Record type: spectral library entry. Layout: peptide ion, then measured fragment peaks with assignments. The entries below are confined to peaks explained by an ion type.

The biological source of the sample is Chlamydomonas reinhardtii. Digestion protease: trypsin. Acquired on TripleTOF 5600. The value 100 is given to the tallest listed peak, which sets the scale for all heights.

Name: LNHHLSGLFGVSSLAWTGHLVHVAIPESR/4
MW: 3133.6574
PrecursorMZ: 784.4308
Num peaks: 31
110.07 29 H immonium
120.08 24 F immonium
251.15 16 int. HL
262.16 37 y2
296.14 13 int. TGH
308.17 15 b5^2
365.20 23 b3
407.25 10 int. GHLV
409.22 13 int. TGHL
471.23 18 y4-17
488.25 94 y4
488.27 12 b14^3
502.25 21 b4
601.34 23 y5
615.34 22 b5
666.35 21 b13-18^2
672.37 51 y6
708.41 13 y13^2
771.43 13 y7
801.44 19 y14^2
872.47 19 b8
908.50 100 y8
1001.55 12 b9-18
1007.59 44 y9
1019.56 19 b9
1076.57 25 b10
1120.64 19 y10
1175.64 16 b11
1415.77 16 y13
1672.91 35 y15
1960.05 26 y18
ID confidence: 0.99